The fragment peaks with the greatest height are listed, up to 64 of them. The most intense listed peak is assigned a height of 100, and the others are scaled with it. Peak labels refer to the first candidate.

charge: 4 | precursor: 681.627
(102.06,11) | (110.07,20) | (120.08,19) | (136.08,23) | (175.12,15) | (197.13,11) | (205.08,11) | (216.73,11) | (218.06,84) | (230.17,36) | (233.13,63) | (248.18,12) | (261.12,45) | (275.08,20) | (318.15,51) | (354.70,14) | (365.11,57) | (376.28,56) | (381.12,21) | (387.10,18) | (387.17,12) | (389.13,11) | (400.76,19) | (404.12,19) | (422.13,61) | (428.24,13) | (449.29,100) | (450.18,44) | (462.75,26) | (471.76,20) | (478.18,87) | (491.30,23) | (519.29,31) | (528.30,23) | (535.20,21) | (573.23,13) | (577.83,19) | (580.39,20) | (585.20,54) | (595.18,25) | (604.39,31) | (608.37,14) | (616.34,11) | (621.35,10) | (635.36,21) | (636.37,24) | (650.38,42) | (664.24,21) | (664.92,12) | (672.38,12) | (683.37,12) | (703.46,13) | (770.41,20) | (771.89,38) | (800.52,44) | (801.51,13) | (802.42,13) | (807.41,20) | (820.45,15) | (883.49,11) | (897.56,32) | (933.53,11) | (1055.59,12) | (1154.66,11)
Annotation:
ion	m/z
y1 +K(+229.16)	376.28
y2 +D	491.30
y3 +I	604.39
y4 +V	703.46
y5 +P	800.52
y5^2	400.76
y6 +P	897.56
y6^2	449.29
b4^2	354.70
b5^2 +F	428.24
b6^2 +S	471.76
b7 +L	1055.59
b7^2	528.30
b8 +V	1154.66
b8^2	577.83
b9^2 +S	621.35
b12^2 +GED	771.89
b13^2 +A	807.41
b6-18^2	462.75
b7-18^2	519.29
internal SGED	389.13
imm. E	102.06
imm. H	110.07
imm. F	120.08
tag ion	230.17
Top hit: (+229.16)-VHNQFSLVSGEDAVNPPVIDK(+229.16) (99%)
Calculated monoisotopic mass: 2722.4696 Da | Precursor neutral mass: 2722.479 Da

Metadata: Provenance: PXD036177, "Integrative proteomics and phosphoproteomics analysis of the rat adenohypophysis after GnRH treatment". Sample origin: Rattus norvegicus. Adenohypophysis lysed in 8 M urea, reduced, alkylated, trypsin digested, TMT labelled, high-pH reverse-phase fractionated, IMAC phosphopeptide enrichment; EASY-nLC 1200 nanoLC coupled to Q Exactive HF-X, DDA, MaxQuant. Experimental condition: material: adenohypophysis; multiplexed conditions: negative control and GnRH (gonadorelin) treated. Cleavage enzyme: trypsin. Fragmentation: HCD.